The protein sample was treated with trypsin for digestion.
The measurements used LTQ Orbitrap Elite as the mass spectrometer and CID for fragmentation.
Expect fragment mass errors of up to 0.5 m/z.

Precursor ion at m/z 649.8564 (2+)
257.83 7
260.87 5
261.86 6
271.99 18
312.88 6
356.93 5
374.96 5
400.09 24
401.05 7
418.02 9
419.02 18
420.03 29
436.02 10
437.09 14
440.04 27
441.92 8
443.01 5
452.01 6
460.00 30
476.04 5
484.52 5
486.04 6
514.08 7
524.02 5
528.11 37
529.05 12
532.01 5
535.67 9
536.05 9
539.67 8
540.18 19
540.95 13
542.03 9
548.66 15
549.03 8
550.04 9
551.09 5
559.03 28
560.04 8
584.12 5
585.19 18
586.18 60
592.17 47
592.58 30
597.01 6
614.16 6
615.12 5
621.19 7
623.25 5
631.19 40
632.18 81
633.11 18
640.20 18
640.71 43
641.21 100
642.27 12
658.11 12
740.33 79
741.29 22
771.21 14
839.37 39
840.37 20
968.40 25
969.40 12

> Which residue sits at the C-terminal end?
Arginine [R].

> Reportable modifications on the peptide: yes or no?
No.

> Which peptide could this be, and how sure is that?
DSQEVVIQKPR, probability 99%

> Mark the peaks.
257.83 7 ?
260.87 5 ?
261.86 6 ?
271.99 18 y2
312.88 6 b3-H2O
356.93 5 ?
374.96 5 ?
400.09 24 y3
401.05 7 y3 M+1
418.02 9 ?
419.02 18 ?
420.03 29 y7^2+
436.02 10 ?
437.09 14 ?
440.04 27 ?
441.92 8 b4-H2O
443.01 5 ?
452.01 6 ?
460.00 30 b4
476.04 5 ?
484.52 5 ?
486.04 6 ?
514.08 7 ?
524.02 5 ?
528.11 37 y4
529.05 12 y4 M+1
532.01 5 ?
535.67 9 ?
536.05 9 ?
539.67 8 ?
540.18 19 ?
540.95 13 ?
542.03 9 ?
548.66 15 y9^2+
549.03 8 ?
550.04 9 ?
551.09 5 ?
559.03 28 b5
560.04 8 b5 M+1
584.12 5 ?
585.19 18 ?
586.18 60 ?
592.17 47 y10^2+
592.58 30 ?
597.01 6 ?
614.16 6 ?
615.12 5 ?
621.19 7 ?
623.25 5 y5-H2O
631.19 40 ?
632.18 81 ?
633.11 18 ?
640.20 18 ?
640.71 43 precursor-H2O^2+
641.21 100 y5
642.27 12 y5 M+1
658.11 12 b6
740.33 79 y6
741.29 22 y6 M+1
771.21 14 b7
839.37 39 y7
840.37 20 y7 M+1
968.40 25 y8
969.40 12 y8 M+1

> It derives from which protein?
Flagellar P-ring protein (flgI, B5ZQE0, Rhizobium leguminosarum), residues 229 to 239 (not unique: other genes encoding it, 1).